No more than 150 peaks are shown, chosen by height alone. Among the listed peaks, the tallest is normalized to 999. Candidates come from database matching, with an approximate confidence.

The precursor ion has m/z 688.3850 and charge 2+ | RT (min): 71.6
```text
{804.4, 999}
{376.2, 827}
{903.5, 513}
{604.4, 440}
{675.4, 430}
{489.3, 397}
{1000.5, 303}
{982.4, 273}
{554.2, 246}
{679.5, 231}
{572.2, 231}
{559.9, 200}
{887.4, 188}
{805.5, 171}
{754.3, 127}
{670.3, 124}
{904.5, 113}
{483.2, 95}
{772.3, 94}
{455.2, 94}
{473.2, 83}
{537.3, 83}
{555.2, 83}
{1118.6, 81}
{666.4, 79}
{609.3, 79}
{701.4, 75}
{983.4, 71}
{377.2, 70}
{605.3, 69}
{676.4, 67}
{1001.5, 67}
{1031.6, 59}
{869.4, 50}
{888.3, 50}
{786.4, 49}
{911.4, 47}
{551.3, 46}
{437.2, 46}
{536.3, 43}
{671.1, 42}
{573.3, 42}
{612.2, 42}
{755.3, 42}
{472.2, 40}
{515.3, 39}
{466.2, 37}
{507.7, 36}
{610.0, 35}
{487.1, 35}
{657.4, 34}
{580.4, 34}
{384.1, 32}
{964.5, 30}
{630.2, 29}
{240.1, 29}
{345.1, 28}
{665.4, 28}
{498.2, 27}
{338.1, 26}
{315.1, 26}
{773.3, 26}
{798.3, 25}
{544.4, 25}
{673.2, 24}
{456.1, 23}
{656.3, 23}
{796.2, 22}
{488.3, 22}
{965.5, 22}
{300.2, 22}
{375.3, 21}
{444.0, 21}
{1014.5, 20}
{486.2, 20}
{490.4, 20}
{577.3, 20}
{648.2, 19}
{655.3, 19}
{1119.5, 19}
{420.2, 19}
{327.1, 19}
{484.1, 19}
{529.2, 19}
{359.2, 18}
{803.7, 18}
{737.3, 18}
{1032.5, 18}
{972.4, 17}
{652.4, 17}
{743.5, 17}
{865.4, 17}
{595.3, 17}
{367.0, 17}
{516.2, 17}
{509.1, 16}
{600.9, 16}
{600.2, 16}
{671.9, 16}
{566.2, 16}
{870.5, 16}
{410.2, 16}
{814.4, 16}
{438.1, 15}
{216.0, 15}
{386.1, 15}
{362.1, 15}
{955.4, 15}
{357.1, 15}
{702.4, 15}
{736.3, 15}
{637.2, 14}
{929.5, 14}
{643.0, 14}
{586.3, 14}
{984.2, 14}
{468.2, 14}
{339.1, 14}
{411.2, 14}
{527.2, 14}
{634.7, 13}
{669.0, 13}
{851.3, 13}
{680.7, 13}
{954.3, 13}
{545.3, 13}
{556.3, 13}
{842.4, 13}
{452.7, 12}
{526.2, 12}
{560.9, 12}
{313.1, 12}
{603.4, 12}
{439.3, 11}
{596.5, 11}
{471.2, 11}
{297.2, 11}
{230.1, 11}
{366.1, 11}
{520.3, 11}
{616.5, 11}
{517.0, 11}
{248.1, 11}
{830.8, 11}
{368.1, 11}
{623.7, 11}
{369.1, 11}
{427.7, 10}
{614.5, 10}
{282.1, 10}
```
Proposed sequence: ASVSQVEADLK[TMT6plex], 0.99
Modified residues: a TMT 6/10/11-plex tag on K11 | Molecular formula: C56[13C]4H103N14[15N]O21 | Mass error: -0.2 ppm | Share of listed intensity explained: 73% | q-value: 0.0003 | Source protein: Cytoskeleton-associated protein 4 (CKAP4, Q07065) | Protein's organism: Homo sapiens
Peak identities: b3-H2O (240.1); b4 (345.1); y1 (376.2); y1 isotope (377.2); b5-H2O (455.2); b5 (473.2); y2 (489.3); y2 isotope (490.4); b6-H2O (554.2); y8++ (559.9); b6 (572.2); b6 isotope (573.3); y3 (604.4); y3 isotope (605.3); y9++ (609.3); y4-H2O (657.4); y4 (675.4); y4 isotope (676.4); parent-H2O++ (679.5); b7 (701.4); b7 isotope (702.4); b8-H2O (754.3); b8 (772.3); b8 isotope (773.3); y5-H2O (786.4); y5 (804.4); y5 isotope (805.5); b9-H2O (869.4); b9-H2O isotope (870.5); b9 (887.4); b9 isotope (888.3); y6 (903.5); y6 isotope (904.5); b10-H2O (982.4); b10 (1000.5); b10 isotope (1001.5); y7-NH3 (1014.5); y7 (1031.6); y7 isotope (1032.5); y8 (1118.6); y8 isotope (1119.5)

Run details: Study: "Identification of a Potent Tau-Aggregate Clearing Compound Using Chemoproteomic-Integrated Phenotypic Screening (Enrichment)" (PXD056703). The sample was taken from Homo sapiens. Recorded for this sample: strain: SH-SY5Y; material: cell lysate; extract: streptavidin enrichment of probe-labelled proteins. Protein digestion was performed with trypsin. Spectra from Orbitrap Fusion Lumos, fragmentation method CID. Fragment masses are of low resolution, good to about 0.5 m/z.